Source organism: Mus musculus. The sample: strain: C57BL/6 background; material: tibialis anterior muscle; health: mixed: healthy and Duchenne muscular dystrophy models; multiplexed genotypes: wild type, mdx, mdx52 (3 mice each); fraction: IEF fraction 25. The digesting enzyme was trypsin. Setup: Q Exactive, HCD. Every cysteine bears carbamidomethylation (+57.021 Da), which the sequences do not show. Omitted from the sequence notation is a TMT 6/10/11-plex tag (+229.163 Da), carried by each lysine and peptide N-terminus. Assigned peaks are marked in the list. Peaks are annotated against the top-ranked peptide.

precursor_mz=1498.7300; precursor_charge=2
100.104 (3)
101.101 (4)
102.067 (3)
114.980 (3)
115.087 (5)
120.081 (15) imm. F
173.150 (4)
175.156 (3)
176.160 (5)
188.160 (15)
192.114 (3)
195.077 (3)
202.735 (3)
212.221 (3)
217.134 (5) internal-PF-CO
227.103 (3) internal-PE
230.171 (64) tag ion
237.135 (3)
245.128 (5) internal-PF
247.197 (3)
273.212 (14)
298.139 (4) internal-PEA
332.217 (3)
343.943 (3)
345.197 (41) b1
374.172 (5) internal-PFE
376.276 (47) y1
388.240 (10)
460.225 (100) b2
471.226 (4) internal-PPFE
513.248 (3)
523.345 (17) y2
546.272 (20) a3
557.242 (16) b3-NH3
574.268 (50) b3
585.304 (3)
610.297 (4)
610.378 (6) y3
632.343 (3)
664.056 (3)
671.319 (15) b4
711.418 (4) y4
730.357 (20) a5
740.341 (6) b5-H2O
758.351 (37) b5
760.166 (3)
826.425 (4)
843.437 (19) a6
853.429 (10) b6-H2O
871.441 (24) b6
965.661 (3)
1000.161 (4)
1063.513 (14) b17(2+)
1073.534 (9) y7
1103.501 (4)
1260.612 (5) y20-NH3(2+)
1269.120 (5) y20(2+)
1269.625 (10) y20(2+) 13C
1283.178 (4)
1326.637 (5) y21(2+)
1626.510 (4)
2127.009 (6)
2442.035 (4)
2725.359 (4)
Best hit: DDNPSLPPFERPEAEAMCTSFK
Certainty: almost certain, 99%
Formula: C125[13C]8H204N30[15N]2O42S2 | Bond coverage: 12 of 21 | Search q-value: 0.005 | From protein: Albumin (Alb, P07724) | Location: 131-152 | Organism: Mus musculus | Measured neutral mass: 2995.445 Da | Stretches of unproven order: P7-E15, A16-M17